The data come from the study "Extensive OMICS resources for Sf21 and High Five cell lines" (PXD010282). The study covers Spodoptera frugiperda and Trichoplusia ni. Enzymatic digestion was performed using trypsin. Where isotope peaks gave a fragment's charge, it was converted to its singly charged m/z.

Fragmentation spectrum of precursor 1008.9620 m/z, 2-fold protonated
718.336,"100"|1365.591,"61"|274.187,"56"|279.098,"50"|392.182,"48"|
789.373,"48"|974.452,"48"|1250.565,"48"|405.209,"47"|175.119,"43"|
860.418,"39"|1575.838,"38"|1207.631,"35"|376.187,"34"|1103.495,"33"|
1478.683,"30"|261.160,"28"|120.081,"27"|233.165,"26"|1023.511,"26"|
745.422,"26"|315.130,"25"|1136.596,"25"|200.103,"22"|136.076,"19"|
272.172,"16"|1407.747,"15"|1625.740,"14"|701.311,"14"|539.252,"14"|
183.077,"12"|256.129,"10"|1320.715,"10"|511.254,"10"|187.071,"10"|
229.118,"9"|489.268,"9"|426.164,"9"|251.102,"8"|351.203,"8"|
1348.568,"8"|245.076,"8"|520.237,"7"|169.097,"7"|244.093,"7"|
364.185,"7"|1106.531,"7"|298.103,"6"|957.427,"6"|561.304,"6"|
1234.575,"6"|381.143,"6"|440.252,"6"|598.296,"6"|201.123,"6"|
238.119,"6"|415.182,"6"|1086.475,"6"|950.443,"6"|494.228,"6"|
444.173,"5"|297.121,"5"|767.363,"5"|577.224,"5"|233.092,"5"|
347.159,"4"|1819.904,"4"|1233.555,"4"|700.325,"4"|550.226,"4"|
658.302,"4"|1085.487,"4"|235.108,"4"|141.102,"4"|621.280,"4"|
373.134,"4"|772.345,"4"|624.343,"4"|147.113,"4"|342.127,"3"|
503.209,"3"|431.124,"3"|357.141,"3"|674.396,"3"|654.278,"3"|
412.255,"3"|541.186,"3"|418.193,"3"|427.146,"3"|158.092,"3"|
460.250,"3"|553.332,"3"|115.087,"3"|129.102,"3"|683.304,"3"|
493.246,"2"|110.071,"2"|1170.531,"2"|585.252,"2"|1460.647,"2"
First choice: YDIFLDFENAAPTDTER (confidence 0.99)
Mods: none | Formula: C90H129N21O32 | Precursor error: -0.9 ppm | Matched intensity: 66% | Bond coverage: 14 of 16 | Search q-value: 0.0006 | Neutral mass: 2015.909 Da | Stretches of unproven order: Y1-D2, T15-E16
Peaks accounted for: {"immonium F": 120.08, "immonium Y": 136.08, "AP-CO internal": 141.10, "y(1)-NH3": 158.09, "AP internal": 169.10, "y(1)": 175.12, "DI-CO internal": 201.12, "DI internal": 229.12, "IF-CO internal": 233.17, "EN internal": 244.09, "a(2)": 251.10, "IF internal": 261.16, "b(2)": 279.10, "ENA-H2O internal": 297.12, "ENA internal": 315.13, "a(3)": 364.19, "DIF internal": 376.19, "b(3)": 392.18, "y(3)": 405.21, "PTDT internal": 415.18, "DIFL internal": 489.27, "y(4)-NH3": 503.21, "a(4)": 511.25, "y(4)": 520.24, "b(4)": 539.25, "y(5)": 621.28, "y(12)++": 683.30, "y(6)-H2O": 700.33, "y(6)-NH3": 701.31, "y(6)": 718.34, "b(6)": 767.36, "y(7)-NH3": 772.35, "y(7)": 789.37, "y(8)": 860.42, "y(9)-NH3": 957.43, "y(9)": 974.45, "y(10)-H2O": 1085.49, "y(10)-NH3": 1086.48, "y(10)": 1103.50, "y(11)": 1250.57, "y(12)-NH3": 1348.57, "y(12)": 1365.59, "y(13)": 1478.68, "y(14)": 1625.74}